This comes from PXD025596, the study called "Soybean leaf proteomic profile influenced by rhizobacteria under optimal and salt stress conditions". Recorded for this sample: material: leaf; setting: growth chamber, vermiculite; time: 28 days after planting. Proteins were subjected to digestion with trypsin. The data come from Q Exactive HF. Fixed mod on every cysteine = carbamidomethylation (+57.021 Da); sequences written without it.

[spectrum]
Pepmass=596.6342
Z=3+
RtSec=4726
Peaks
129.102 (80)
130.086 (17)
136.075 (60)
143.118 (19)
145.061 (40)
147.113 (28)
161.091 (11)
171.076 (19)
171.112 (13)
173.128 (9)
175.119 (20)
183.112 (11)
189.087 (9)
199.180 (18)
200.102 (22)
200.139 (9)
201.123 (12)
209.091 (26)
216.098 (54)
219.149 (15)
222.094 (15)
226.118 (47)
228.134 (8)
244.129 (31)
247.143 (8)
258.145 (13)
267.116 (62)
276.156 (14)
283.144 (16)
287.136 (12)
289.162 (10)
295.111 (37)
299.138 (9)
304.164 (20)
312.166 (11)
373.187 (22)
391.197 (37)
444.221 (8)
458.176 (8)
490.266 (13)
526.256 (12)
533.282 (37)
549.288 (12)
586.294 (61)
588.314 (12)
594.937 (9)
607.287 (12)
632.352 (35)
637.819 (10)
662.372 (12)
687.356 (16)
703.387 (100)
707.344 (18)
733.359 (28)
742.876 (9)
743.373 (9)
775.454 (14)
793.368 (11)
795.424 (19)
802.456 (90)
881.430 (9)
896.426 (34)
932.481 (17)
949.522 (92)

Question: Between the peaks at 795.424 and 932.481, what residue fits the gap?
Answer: It works out to 137.057, which fits histidine (H) (residue mass 137.059).

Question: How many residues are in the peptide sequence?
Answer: The peptide has 18 residues.

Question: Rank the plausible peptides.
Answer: SGAAQVEGGVHGLVSYEK
ID confidence: secure, 99%

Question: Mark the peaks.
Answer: 129.10 is y1-H2O, 130.09 is y1-NH3, 136.08 is Imm-Y, 145.06 is b2, 147.11 is y1, 200.10 is int. GAA, 216.10 is b3, 258.15 is y2-H2O, 276.16 is y2, 287.14 is b4, 637.82 is y12(2+), 687.36 is y13(2+), 742.88 is y14-NH3(2+), 743.37 is y14-NH3(2+) M+1, 795.42 is y7, 932.48 is y8
Looks chimeric with: DKFVAVGFGPR (2+), giving 175.12 is y1, 244.13 is b2, 391.20 is b3, 490.27 is b4, 533.28 is y5, 632.35 is y6, 703.39 is y7, 802.46 is y8, 949.52 is y9